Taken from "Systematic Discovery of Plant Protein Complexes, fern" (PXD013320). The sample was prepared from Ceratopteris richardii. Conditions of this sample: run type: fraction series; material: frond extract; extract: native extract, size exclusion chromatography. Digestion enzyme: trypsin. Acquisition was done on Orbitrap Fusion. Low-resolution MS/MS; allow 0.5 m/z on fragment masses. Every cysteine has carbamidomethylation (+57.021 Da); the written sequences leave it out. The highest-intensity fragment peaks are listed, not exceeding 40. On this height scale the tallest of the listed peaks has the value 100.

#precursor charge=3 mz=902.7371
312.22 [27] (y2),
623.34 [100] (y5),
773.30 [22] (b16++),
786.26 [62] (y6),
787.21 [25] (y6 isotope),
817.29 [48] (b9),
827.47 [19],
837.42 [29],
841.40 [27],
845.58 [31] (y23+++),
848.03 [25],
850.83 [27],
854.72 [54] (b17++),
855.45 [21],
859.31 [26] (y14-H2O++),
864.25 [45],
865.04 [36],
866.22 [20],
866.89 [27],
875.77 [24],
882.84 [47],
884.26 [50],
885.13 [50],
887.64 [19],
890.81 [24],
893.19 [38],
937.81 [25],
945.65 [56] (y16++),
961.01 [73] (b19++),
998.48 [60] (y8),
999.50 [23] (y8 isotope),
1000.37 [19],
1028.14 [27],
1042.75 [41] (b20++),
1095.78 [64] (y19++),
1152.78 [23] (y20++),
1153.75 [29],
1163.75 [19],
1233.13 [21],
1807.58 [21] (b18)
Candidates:
  DGASADGSRPGECGNNYVLYPVDHR, probability 90%
Molecular formula: C112H168N36O41S | Share of listed intensity explained: 53% | Bond coverage: 10 of 24 | Protein: Beta-glucosidase (KP509_04G111300, A0A8T2V0L3) | Location: 103-127 | Observed mass: 2705.189 Da | Residues the ladder does not order: D1-G2, A3-A5, G7-R9, P10-N16, P21-D23, H24-R25